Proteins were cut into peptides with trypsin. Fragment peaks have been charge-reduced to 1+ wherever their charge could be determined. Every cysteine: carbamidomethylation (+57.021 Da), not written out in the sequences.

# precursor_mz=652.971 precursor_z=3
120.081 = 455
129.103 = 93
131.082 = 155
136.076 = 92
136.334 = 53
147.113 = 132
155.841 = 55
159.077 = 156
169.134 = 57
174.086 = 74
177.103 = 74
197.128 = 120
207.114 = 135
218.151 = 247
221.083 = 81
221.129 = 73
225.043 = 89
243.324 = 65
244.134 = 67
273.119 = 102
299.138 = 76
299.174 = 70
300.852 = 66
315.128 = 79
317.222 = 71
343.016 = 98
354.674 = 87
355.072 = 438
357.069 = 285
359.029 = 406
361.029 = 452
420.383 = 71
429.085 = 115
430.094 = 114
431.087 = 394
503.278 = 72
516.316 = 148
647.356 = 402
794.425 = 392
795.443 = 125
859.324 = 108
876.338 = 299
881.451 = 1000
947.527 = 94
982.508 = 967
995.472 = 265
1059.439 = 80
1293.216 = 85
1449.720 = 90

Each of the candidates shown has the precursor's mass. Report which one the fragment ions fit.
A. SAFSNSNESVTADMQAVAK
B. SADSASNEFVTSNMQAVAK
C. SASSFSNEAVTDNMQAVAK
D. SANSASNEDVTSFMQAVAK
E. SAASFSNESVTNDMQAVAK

The answer is D, SANSASNEDVTSFMQAVAK. How many b and y ions match? 6 for A, 6 for B, 6 for C, 11 for D and 6 for E.

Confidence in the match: almost certain
Fragment annotation:
881.451,y8
982.508,y9
120.081,Imm-F
647.356,y6
794.425,y7
876.338,b9
218.151,y2
159.077,b2
131.082,a2
516.316,y5
147.113,y1
273.119,b3
129.103,y1-H2O
1059.439,b11-NH3
317.222,y3
299.174,QAV internal